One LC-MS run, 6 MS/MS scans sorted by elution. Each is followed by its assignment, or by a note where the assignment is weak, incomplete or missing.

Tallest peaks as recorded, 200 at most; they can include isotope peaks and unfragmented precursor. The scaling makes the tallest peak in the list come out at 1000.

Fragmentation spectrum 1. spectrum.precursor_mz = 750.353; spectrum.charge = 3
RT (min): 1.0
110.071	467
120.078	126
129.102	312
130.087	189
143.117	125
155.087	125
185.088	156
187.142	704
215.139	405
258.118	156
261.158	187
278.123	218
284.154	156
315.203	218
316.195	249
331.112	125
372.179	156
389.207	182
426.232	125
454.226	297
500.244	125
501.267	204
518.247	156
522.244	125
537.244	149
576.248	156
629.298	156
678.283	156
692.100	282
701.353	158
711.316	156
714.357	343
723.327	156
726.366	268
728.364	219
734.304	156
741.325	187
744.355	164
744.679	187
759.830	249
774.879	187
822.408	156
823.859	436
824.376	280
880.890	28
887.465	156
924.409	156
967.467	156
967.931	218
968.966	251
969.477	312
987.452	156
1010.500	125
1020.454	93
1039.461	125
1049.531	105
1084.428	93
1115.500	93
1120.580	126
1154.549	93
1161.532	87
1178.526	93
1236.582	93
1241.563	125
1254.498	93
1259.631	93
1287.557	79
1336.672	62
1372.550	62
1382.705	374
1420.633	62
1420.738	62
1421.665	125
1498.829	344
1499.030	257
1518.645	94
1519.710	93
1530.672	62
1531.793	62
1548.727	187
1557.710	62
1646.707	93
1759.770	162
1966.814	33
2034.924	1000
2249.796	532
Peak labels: 261.16 (y2 +NK), 389.21 (y3 +Q), 518.25 (y4 +E), 1120.58 (y9), 1287.56 (y10 +S(ph)), 1518.65 (y13 +GSS), 759.83 (y13++), 1646.71 (y15 +GA), 823.86 (y15++), 1759.77 (y16 +L), 2034.92 (y19 +TSS), 215.14 (b2 +TI), 129.10 (y1-H2O), 130.09 (y1-NH3), 372.18 (y3-NH3), 500.24 (y4-H2O), 1548.73 (y15-H3PO4), 774.88 (y15-H3PO4++), 968.97 (y19-H3PO4++), 678.28 (b14-NH3++), 187.14 (a2), 744.36 (prec-H2O+++), 744.68 (prec-NH3+++), 454.23 (internal-PVEQ)
Candidate sequences:
1. TITSSLGAGSSS(ph)SRYPVEQNK | 0.55
2. TITSSLGAGSSSS(ph)RYPVEQNK | 0.15
3. TITSSLGAGSS(ph)SSRYPVEQNK | 0.10
4. TITSSLGAGS(ph)SSSRYPVEQNK | 0.10

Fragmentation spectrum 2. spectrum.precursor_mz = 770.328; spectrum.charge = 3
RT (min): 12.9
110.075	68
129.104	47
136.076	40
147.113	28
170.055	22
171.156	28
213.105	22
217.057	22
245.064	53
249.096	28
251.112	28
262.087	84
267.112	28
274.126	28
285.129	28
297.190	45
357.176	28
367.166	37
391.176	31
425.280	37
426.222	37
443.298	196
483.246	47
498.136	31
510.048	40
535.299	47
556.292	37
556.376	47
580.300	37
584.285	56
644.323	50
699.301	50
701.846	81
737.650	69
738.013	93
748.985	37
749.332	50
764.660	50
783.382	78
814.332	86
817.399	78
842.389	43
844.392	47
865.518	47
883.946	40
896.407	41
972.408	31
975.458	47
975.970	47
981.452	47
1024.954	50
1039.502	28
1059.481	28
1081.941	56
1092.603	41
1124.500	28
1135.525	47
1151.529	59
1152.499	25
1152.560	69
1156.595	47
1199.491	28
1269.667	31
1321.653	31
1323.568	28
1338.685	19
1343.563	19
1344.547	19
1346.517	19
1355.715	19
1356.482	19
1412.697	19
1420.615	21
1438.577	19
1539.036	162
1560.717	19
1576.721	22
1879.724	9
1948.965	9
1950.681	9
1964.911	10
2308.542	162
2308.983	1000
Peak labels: 147.11 (y1 +K), 443.30 (y4 +PAK), 556.38 (y5 +L), 865.52 (y8 +TAH), 535.30 (y10++ +GM(ox)), 1156.60 (y11 +S), 644.32 (y12++ +M), 701.85 (y13++ +D), 783.38 (y14++ +Y), 262.09 (b2 +M(ox)N), 1081.94 (b19++), 129.10 (y1-H2O), 1269.67 (y12-H2O), 1338.69 (y13-CH4SO), 975.46 (y18-H3PO4++), 245.06 (b2-NH3), 764.66 (prec-NH3+++), 2308.98 (prec), 136.08 (Y immonium)
Candidate sequences:
1. M(ox)NS(ph)DSIYDMSGM(ox)TAHLPAKK | 0.50
2. M(ox)NSDS(ph)IYDMSGM(ox)TAHLPAKK | 0.35
3. M(ox)NS(ph)DSIYDM(ox)SGMTAHLPAKK | 0.10

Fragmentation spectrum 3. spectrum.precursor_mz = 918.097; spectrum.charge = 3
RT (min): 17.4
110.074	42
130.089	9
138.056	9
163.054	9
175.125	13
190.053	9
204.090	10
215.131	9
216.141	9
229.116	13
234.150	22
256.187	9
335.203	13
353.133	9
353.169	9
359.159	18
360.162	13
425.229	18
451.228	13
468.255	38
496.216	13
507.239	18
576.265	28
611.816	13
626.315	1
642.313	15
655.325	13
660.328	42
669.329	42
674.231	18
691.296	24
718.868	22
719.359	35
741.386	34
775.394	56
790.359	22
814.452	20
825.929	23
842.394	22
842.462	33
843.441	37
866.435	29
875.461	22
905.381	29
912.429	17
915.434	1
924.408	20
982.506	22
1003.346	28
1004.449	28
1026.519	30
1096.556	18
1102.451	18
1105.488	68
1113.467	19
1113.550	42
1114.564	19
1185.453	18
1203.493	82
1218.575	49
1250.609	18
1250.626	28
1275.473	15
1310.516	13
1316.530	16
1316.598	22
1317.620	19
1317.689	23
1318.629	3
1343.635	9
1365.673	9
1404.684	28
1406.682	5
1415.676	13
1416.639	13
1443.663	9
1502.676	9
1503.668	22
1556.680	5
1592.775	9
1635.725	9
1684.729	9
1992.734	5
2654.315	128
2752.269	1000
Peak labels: 507.24 (y5), 674.23 (y6 +S(ph)), 1003.35 (y9 +DVD), 1102.45 (y10 +V), 1203.49 (y11 +T), 1502.68 (y14 +SVL), 468.26 (b4), 642.31 (b6 +SS), 741.39 (b7 +V), 1026.52 (b10 +TPS), 1113.55 (b11 +S), 1250.61 (b12 +H), 669.33 (b13++ +S), 718.87 (b14++ +V), 775.39 (b15++ +L), 825.93 (b16++ +T), 875.46 (b17++ +V), 982.51 (b19++ +DV), 576.27 (y6-H3PO4), 691.30 (y7-H3PO4), 790.36 (y8-H3PO4), 905.38 (y9-H3PO4), 1004.45 (y10-H3PO4), 1105.49 (y11-H3PO4), 1185.45 (y11-H2O), 1218.58 (y12-H3PO4), 1404.68 (y14-H3PO4), 451.23 (b4-NH3), 660.33 (b13-H2O++), 912.43 (prec-NH3+++), 2752.27 (prec), 496.22 (internal-PSSHS), 110.07 (H immonium)
Candidate sequences:
1. RVPDSSVTPSSHSVLTVDVDS(ph)GDTSK | 0.90
Theoretical neutral mass: 2751.2600 Da

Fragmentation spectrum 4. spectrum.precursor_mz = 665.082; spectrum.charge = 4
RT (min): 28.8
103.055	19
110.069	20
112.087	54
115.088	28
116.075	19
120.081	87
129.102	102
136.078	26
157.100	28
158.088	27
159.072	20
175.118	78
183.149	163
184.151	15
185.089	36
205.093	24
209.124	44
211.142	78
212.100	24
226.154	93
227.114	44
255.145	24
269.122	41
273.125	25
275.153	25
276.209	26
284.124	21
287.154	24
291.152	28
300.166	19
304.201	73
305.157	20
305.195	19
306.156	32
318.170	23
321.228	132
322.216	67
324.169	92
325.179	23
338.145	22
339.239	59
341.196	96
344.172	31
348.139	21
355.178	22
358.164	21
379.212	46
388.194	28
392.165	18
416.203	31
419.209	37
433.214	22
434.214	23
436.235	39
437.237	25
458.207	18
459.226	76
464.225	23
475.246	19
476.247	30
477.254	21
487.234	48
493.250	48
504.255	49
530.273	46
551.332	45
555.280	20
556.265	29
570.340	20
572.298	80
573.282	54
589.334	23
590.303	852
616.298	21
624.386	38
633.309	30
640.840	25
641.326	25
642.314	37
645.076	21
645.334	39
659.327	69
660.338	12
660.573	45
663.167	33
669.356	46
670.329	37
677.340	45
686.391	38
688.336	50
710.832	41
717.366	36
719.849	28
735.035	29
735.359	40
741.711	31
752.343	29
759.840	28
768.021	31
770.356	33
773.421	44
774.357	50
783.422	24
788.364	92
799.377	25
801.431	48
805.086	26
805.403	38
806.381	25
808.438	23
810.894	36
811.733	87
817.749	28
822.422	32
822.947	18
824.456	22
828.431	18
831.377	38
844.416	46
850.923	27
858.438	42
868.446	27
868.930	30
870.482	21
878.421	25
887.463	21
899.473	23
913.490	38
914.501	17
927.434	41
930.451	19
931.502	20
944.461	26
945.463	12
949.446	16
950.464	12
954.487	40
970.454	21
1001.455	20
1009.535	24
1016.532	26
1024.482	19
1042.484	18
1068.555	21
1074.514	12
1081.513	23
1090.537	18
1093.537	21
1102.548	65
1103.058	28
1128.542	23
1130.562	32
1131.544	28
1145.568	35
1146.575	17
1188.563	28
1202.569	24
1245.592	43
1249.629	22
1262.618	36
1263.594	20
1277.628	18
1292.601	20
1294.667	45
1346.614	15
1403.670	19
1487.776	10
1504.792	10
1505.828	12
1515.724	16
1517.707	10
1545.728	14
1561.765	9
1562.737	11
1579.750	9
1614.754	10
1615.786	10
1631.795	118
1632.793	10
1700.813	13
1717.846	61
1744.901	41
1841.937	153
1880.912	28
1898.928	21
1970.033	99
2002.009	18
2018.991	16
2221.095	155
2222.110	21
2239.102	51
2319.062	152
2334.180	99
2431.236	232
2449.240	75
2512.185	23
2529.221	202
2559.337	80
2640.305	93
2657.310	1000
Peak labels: 175.12 (y1 +R), 379.21 (y3 +GF), 436.24 (y4 +G), 493.25 (y5 +G), 590.30 (y6 +P), 2319.06 (y22), 2529.22 (y24 +PL), 226.15 (b2 +KP), 339.24 (b3 +L), 808.44 (b16++), 305.16 (y2-NH3), 573.28 (y6-NH3), 659.33 (y7-H3PO4), 788.36 (y8-H3PO4), 944.46 (y9-H3PO4), 710.83 (y15-H3PO4++), 810.89 (y17-H3PO4++), 1717.85 (y18-H3PO4), 1880.91 (y19-H3PO4), 2221.10 (y22-H3PO4), 2334.18 (y23-H3PO4), 2431.24 (y24-H3PO4), 2512.19 (y24-NH3), 321.23 (b3-H2O), 322.22 (b3-NH3), 1009.54 (b9-NH3), 669.36 (b13-NH3++), 1970.03 (b19-H3PO4), 1074.51 (b20-NH3++), 1131.54 (b22-NH3++), 660.57 (prec-H2O++++), 2657.31 (prec), 183.15 (internal-PL-CO), 211.14 (internal-PL), 269.12 (internal-PGGG), 504.26 (internal-PSRY), 551.33 (internal-PLPSR), 688.34 (internal-PSRYPS), 112.09 (R-NH3 immonium), 120.08 (F immonium), 184.15 (internal-PL-CO 13C), 945.46 (y9-H3PO4 13C), 2222.11 (y22-H3PO4 13C)
Candidate sequences:
1. KPLPSRYPSLGTGGGFRES(ph)PGGGFR | 0.75
2. KPLPSRYPSLGT(ph)GGGFRESPGGGFR | 0.10
3. KPLPSRYPS(ph)LGTGGGFRESPGGGFR | 0.10

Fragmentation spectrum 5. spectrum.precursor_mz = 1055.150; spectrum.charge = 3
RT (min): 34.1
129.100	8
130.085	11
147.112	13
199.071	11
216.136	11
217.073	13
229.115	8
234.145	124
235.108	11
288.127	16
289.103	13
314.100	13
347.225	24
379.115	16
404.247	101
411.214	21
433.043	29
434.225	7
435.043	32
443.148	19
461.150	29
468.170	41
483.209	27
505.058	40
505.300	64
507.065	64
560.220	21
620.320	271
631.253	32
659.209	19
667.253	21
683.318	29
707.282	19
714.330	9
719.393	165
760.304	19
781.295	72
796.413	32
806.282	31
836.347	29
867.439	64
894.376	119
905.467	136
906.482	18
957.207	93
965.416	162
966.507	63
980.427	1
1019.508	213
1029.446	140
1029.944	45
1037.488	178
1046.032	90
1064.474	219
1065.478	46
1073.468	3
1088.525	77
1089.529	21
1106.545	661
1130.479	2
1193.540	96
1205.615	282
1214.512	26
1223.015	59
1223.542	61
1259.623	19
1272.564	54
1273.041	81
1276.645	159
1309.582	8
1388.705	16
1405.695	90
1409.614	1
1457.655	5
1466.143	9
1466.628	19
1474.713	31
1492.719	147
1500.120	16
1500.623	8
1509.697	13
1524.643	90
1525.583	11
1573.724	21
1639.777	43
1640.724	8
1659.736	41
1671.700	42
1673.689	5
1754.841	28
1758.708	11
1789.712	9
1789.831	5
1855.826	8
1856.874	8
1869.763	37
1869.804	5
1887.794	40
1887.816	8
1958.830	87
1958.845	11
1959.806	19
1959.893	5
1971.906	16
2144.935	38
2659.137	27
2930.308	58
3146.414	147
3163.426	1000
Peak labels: 147.11 (y1 +K), 234.15 (y2 +S), 347.23 (y3 +I), 404.25 (y4 +G), 505.30 (y5 +T), 620.32 (y6 +D), 719.39 (y7 +V), 905.47 (y8 +W), 1019.51 (y9 +N), 1106.55 (y10 +S), 1205.62 (y11 +V), 1276.65 (y12 +A), 1405.70 (y13 +E), 1492.72 (y14 +S), 1639.78 (y15 +F), 1754.84 (y16 +D), 1855.83 (y17 +T), 667.25 (b6), 781.30 (b7 +N), 894.38 (b8 +L), 965.42 (b9 +A), 483.21 (b9++), 1064.47 (b10 +V), 1193.54 (b11 +E), 1409.61 (b13 +DT), 1524.64 (b14 +D), 1671.70 (b15 +F), 836.35 (b15++), 1758.71 (b16 +S), 1887.79 (b17 +E), 1958.83 (b18 +A), 1029.45 (b19++ +V), 2144.94 (b20 +S), 1223.02 (b22++ +NW), 1272.56 (b23++ +V), 2659.14 (b24 +D), 2930.31 (b27 +TGI), 129.10 (y1-H2O), 130.09 (y1-NH3), 216.14 (y2-H2O), 1088.53 (y10-H2O), 1259.62 (y12-NH3), 1474.71 (y14-H2O), 411.21 (b4-H3PO4), 683.32 (b7-H3PO4), 796.41 (b8-H3PO4), 867.44 (b9-H3PO4), 434.23 (b9-H3PO4++), 966.51 (b10-H3PO4), 1573.72 (b15-H3PO4), 1869.76 (b17-H2O), 1959.89 (b19-H3PO4), 1214.51 (b22-NH3++), 1223.54 (b23-H3PO4++), 1500.12 (b28-H2O++), 3163.43 (prec), 229.12 (internal-VE), 235.11 (internal-FS), 461.15 (internal-EDTD), 1029.94 (b19++ 13C), 1065.48 (b10 13C), 1089.53 (y10-H2O 13C), 1500.62 (b28-H2O++ 13C)
Candidate sequences:
1. RQGS(ph)SANLAVEDTDFSEAVSNWVDTGISK | 0.60
2. RQGSS(ph)ANLAVEDTDFSEAVSNWVDTGISK | 0.40

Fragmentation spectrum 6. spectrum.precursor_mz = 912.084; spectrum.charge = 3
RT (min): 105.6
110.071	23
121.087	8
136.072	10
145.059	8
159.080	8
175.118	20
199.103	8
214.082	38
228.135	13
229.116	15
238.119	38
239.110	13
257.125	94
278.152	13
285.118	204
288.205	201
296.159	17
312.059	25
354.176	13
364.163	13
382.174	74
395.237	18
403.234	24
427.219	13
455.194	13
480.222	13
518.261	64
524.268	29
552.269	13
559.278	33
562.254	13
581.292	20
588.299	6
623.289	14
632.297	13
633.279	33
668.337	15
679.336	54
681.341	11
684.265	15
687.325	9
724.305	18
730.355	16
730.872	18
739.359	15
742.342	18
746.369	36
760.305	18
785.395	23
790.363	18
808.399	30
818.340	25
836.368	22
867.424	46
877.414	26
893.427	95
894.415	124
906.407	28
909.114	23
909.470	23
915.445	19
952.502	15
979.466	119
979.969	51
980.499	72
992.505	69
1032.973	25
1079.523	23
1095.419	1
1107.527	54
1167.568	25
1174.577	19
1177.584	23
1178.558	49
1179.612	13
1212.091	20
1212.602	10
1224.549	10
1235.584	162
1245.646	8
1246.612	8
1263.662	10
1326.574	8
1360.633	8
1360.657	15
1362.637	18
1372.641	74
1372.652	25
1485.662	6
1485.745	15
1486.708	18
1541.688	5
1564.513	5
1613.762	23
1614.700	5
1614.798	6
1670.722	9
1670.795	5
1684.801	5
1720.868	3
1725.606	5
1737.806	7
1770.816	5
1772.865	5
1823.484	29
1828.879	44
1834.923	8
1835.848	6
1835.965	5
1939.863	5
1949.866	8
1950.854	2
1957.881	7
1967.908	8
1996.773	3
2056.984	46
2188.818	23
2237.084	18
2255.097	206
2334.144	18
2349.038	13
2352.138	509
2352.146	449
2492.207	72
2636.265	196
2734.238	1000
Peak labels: 175.12 (y1 +R), 288.21 (y2 +L), 403.23 (y3 +D), 518.26 (y4 +D), 633.28 (y5 +D), 746.37 (y6 +L), 893.43 (y7 +F), 992.51 (y8 +V), 1107.53 (y9 +D), 1178.56 (y10 +A), 1235.58 (y11 +G), 1372.65 (y12 +H), 1485.75 (y13 +L), 1613.76 (y15 +GA), 1684.80 (y16 +A), 1828.88 (y18 +GS), 979.47 (y19++ +E), 2056.98 (y20 +V), 1079.52 (y21++ +T), 2255.10 (y22 +P), 2352.15 (y23 +P), 1212.09 (y24++ +A), 312.06 (b3 +S(ph)GS), 877.41 (y17-H2O++), 2237.08 (y22-H2O), 2334.14 (y23-H2O), 1167.57 (y23-H2O++), 2492.21 (y25-H2O), 1246.61 (y25-H2O++), 214.08 (b3-H3PO4), 285.12 (b4-H3PO4), 382.17 (b5-H3PO4), 679.34 (b8-H3PO4), 808.40 (b9-H3PO4), 2349.04 (b25-H3PO4), 906.41 (prec-NH3+++), 2734.24 (prec), 145.06 (internal-GS), 229.12 (internal-VE), 278.15 (internal-PPT-H2O), 296.16 (internal-PPT), 427.22 (internal-PTVE), 524.27 (internal-PPTVE), 581.29 (internal-PPTVEG), 110.07 (H immonium), 979.97 (y19++ 13C), 1212.60 (y24++ 13C)
Candidate sequences:
1. S(ph)GSAPPTVEGSAGALHGADVFLDDDLR | 0.60
2. SGS(ph)APPTVEGSAGALHGADVFLDDDLR | 0.35

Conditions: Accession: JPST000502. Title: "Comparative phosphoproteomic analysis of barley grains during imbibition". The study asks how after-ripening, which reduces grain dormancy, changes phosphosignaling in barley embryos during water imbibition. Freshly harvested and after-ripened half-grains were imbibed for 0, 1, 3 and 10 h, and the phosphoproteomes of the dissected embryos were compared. Sample conditions: organism: Hordeum vulgare; strain: Golden Promise; material: embryo; extract: phosphopeptide enrichment (HAMMOC, titania). Digestion enzyme: trypsin. The data come from TripleTOF 5600.